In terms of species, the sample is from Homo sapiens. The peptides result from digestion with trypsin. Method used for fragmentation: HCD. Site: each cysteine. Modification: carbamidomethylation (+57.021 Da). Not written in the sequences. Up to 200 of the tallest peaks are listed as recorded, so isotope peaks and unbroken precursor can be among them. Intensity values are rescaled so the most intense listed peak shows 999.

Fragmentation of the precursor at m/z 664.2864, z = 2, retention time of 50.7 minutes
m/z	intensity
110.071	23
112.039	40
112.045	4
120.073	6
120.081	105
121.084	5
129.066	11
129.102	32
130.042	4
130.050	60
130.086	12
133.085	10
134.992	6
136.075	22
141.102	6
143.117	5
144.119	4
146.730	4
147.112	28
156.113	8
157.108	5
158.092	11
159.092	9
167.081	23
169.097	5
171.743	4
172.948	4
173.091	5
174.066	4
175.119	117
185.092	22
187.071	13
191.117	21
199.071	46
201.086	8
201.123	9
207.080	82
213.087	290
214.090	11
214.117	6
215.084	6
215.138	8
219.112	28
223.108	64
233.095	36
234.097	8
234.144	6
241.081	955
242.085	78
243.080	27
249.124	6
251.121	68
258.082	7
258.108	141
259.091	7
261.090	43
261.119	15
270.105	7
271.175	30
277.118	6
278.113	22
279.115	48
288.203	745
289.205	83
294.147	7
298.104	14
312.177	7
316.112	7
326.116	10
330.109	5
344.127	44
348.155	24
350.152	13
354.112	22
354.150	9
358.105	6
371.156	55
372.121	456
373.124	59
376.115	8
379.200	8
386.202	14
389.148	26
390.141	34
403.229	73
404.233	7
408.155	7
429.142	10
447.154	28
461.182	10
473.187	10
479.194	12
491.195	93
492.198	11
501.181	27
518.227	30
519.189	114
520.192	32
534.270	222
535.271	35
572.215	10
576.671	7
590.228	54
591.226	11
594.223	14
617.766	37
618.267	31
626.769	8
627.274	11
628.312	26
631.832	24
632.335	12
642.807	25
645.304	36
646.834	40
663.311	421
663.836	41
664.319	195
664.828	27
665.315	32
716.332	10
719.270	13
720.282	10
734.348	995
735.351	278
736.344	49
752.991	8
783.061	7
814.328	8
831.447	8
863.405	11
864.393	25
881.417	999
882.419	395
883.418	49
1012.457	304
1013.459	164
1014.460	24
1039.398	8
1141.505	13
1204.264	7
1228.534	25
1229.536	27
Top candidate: (+42.01)-GSEMFAEMDLR
Certainty: almost certain, 99%
Modified residues: acetylation on the N-terminus
Formula: C55H86N14O20S2
Mass error: -0.1 ppm
Share of listed intensity explained: 55%
Bonds covered: 9 of 10
Species: Homo sapiens
Observed mass: 1326.558 Da
Stretches of unproven order: A6-E7
Ions assigned:
175.12  y1
288.20  y2
403.23  y3
534.27  y4
734.35  y6
881.42  y7
1012.46  y8
1141.51  y9
1228.53  y10
187.07  b2
316.11  b3
447.15  b4
594.22  b5
157.11  y1-H2O
158.09  y1-NH3
271.18  y2-NH3
386.20  y3-NH3
645.30  y5-H2O
863.41  y7-H2O
864.39  y7-NH3
298.10  b3-H2O
429.14  b4-H2O
173.09  int. AE-CO
191.12  int. FA-CO
201.09  int. AE
219.11  int. FA
233.10  int. EM-CO
243.08  int. EM-H2O
251.12  int. MF-CO
261.09  int. EM
279.12  int. MF
348.16  int. FAE
350.15  int. MFA
358.11  int. EMD-H2O
376.12  int. EMD
408.16  int. EMF
479.19  int. EMFA
120.08  immonium F
121.08  immonium F 13C
234.10  int. EM-CO 13C
289.21  y2 13C
404.23  y3 13C
535.27  y4 13C
735.35  y6 13C
882.42  y7 13C
883.42  y7 13C2
1013.46  y8 13C
1014.46  y8 13C2
1229.54  y10 13C